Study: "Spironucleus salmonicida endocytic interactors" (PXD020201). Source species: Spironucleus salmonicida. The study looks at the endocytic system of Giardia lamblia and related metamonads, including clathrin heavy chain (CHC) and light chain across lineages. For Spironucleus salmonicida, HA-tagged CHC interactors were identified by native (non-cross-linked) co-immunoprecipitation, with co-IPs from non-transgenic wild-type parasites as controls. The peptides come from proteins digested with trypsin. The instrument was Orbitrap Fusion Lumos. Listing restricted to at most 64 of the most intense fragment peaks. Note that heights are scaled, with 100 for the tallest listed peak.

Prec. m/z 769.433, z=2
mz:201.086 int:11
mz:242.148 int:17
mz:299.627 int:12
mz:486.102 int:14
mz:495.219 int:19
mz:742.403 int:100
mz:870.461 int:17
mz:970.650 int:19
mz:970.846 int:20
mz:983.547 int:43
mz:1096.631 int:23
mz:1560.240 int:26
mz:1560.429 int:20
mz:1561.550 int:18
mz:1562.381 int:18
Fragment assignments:
742.403  y6
870.461  y7
983.547  y8
1096.631  y9
201.086  b2
242.148  LQ internal
First choice: AELQLLQPQQLEK
Estimated confidence: 0.90
Modified residues: none
Formula: C68H116N18O22
Monoisotopic mass: 1536.8512 Da
Intensity explained: 56%
Cleavages seen: 5 of 12
Source protein: Uncharacterized protein (SS50377_11519, V6LUL4)
Stretches of unproven order: A1-E2, L3-Q4, P8-K13